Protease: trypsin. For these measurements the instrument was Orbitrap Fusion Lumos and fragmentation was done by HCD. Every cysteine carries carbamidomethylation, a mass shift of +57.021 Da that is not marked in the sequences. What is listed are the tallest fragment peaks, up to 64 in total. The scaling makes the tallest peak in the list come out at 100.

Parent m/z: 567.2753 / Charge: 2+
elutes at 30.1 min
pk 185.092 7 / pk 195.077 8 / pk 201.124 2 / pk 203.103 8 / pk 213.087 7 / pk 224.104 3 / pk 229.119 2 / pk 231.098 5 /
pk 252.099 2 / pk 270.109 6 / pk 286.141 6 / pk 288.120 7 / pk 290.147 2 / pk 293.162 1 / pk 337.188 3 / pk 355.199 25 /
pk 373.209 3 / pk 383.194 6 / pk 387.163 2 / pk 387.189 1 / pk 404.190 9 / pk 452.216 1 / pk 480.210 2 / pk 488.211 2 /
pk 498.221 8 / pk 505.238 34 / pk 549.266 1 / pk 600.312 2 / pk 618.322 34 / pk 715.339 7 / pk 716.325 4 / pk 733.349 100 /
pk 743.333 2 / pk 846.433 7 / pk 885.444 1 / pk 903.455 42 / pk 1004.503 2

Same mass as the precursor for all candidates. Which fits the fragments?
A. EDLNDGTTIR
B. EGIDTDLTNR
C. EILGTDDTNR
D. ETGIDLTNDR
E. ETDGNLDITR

Option D.

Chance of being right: 0.99
Peak identities:
290.147 y2
404.190 y3
505.238 y4
618.322 y5
733.349 y6
846.433 y7
903.455 y8
1004.503 y9
231.098 b2
288.120 b3
387.163 y3-NH3
488.211 y4-NH3
600.312 y5-H2O
715.339 y6-H2O
716.325 y6-NH3
885.444 y8-H2O
213.087 b2-H2O
270.109 b3-H2O
383.194 b4-H2O
498.221 b5-H2O
203.103 a2
201.124 internal-ID-CO
229.119 internal-ID
286.141 internal-GID
387.189 internal-TGID